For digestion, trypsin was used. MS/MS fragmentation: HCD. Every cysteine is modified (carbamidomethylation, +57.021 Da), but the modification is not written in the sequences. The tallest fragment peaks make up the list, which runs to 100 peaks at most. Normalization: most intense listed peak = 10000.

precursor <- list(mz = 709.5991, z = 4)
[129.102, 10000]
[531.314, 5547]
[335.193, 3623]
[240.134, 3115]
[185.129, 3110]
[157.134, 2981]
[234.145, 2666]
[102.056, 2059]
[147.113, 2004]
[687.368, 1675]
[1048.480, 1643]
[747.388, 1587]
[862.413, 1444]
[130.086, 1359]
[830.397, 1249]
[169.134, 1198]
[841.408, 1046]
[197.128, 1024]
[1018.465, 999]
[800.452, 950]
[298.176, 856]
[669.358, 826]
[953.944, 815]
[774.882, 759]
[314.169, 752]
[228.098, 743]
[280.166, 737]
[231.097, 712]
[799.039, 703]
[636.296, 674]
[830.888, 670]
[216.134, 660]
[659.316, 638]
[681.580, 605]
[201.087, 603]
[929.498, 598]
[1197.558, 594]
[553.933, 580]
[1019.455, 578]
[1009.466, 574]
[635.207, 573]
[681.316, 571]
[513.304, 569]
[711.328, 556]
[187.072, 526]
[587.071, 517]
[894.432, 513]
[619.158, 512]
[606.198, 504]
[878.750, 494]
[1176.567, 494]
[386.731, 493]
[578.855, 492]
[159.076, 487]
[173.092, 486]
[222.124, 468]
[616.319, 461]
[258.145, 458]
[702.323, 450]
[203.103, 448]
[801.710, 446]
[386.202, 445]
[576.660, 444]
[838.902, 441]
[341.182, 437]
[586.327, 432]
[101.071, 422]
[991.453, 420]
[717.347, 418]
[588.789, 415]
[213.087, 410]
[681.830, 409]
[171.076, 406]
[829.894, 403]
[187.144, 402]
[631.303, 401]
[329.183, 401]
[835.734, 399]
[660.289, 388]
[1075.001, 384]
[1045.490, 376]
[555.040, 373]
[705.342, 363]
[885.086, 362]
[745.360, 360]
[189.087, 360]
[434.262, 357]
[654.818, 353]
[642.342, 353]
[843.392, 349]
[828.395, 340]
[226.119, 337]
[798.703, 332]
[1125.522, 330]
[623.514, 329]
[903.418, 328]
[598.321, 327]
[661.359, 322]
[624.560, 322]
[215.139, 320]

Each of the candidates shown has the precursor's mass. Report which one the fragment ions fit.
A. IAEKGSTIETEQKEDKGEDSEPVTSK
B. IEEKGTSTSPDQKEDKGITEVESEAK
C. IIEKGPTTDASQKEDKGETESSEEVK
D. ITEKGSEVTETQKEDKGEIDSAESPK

A
b and y ions with a match: 30 for A, 3 for B, 1 for C and 5 for D.

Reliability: secure
Assigned peaks:
101.071 Imm-Q
102.056 Imm-E
129.102 y1-H2O
130.086 y1-NH3
147.113 y1
157.134 a2
159.076 int(GE-CO)
169.134 int(PV-CO)
171.076 int(ST-H2O)
173.092 int(AE-CO)
185.129 b2
187.072 int(GE)
187.144 int(TI-CO)
189.087 int(ST)
197.128 int(PV)
201.087 int(AE)
203.103 int(ET-CO)
213.087 int(ET-H2O)
215.139 int(TI)
216.134 y2-H2O
231.097 int(ET)
234.145 y2
240.134 int(EK-H2O)
258.145 int(EK)
280.166 int(PVT-H2O)
298.176 int(PVT)
314.169 b3
329.183 int(AEK)
335.193 y3
386.202 int(EQK)
434.262 y4
513.304 y5-H2O
531.314 y5
553.933 b15 3+
586.327 b6
588.789 y11 2+
631.303 y23 4+
636.296 y17 3+
642.342 y6-H2O
669.358 b7-H2O
687.368 b7
702.323 y13-NH3 2+
705.342 precursor-NH3 4+
747.388 y7
774.882 y14 2+
798.703 y22 3+
799.039 y22 3+ 13C
800.452 b8
829.894 y15-H2O 2+
830.397 b15 2+
838.902 y15 2+
841.408 y23 3+
862.413 y8
894.432 y16-H2O 2+
903.418 y16 2+
929.498 b9
953.944 y17 2+
991.453 y9
1009.466 y18-H2O 2+
1018.465 y18 2+
1048.480 y10
1075.001 y19 2+
1125.522 y20 2+
1176.567 y11
1197.558 y22 2+